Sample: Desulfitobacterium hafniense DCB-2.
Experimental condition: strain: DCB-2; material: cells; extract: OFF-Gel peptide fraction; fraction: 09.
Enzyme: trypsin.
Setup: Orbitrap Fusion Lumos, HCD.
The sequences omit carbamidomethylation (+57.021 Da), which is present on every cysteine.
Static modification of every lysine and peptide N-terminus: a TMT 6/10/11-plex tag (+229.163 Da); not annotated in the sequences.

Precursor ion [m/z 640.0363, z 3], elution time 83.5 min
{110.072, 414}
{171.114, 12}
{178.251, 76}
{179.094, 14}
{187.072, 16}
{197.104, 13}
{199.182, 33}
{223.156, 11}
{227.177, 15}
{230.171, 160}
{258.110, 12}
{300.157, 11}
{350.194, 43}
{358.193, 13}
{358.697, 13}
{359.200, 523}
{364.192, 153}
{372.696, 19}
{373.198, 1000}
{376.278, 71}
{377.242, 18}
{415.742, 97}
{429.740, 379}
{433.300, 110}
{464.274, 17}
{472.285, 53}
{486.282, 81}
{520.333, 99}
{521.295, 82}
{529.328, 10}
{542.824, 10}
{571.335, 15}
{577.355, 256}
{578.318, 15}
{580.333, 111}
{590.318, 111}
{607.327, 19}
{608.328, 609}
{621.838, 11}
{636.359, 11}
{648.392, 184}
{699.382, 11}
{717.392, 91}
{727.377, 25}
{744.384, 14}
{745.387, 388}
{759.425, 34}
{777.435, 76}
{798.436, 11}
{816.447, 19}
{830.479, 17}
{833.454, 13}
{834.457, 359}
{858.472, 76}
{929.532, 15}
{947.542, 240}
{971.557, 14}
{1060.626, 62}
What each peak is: 376.278 = y1 +K, 433.300 = y2 +G, 520.333 = y3 +S, 577.355 = y4 +G, 648.392 = y5 +A, 777.435 = y6 +E, 834.457 = y7 +G, 947.542 = y8 +L, 1060.626 = y9 +I, 377.242 = b1 +F, 464.274 = b2 +S, 521.295 = b3 +G, 608.328 = b4 +S, 745.387 = b5 +H, 373.198 = b5^2, 858.472 = b6 +L, 429.740 = b6^2, 971.557 = b7 +I, 486.282 = b7^2, 542.824 = b8^2 +L, 571.335 = b9^2 +G, 759.425 = y6-H2O, 816.447 = y7-H2O, 929.532 = y8-H2O, 590.318 = b4-H2O, 727.377 = b5-H2O, 364.192 = b5-H2O^2, 580.333 = a4, 717.392 = a5, 830.479 = a6, 171.114 = int(LG), 187.072 = int(GE), 199.182 = int(LI-CO), 227.177 = int(LI), 258.110 = int(GEA), 300.157 = int(LGE), 110.072 = immonium H, 230.171 = whole tag
ID: FSGSHLILGEAGSGK
Probability correct: 99%
Theoretical neutral mass: 1917.0726 Da | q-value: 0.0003 | Protein: Uncharacterized protein (Dhaf_0837, B8FX14) | Protein positions: 12-26 | Observed mass: 1917.087 Da | Order not shown by the fragments: none